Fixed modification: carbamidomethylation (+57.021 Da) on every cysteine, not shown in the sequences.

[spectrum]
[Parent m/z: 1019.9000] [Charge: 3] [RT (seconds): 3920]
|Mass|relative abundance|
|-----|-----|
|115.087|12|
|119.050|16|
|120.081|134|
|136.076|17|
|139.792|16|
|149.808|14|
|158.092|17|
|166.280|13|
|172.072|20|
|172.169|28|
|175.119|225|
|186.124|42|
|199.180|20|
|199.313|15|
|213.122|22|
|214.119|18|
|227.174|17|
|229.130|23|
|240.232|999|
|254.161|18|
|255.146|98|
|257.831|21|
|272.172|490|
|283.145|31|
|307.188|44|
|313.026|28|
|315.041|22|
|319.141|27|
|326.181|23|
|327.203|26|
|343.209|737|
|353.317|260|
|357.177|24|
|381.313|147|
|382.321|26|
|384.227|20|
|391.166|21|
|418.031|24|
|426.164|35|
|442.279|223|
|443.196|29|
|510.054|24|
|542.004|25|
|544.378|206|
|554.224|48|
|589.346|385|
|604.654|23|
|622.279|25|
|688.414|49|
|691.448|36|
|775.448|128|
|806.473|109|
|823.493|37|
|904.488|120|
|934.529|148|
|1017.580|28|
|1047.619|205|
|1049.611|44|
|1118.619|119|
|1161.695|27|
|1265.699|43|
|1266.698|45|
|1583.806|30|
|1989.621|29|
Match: RIIYFDQILVNVGNFFTLESVFVAPR [good]
Mods: none
Chemical formula: C146H221N35O37
Calculated monoisotopic mass: 3056.6488 Da
Precursor mass error: +9.6 ppm
Share of listed intensity explained: 54%
Protein: Cerebellin-4 (CBLN4, Q9NTU7)
Taxon: Homo sapiens
Matched peaks: 120.081 = F immonium; 136.076 = Y immonium; 158.092 = y1-NH3; 172.072 = int(GN); 175.119 = y1; 186.124 = int(VN-CO); 199.180 = int(II-CO); 214.119 = int(VN); 227.174 = int(II); 254.161 = y2-H2O; 255.146 = y2-NH3; 272.172 = y2; 319.141 = int(GNF); 326.181 = y3-NH3; 327.203 = int(LVN); 343.209 = y3; 357.177 = int(DQI); 426.164 = int(YFD); 442.279 = y4; 554.224 = int(YFDQ); 589.346 = y5; 688.414 = y6; 775.448 = y7; 904.488 = y8; 1017.580 = y9; 1118.619 = y10; 1265.699 = y11; 1266.698 = y11 iso1; 1583.806 = y14

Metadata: Origin (species): Homo sapiens. Fragmentation used: HCD.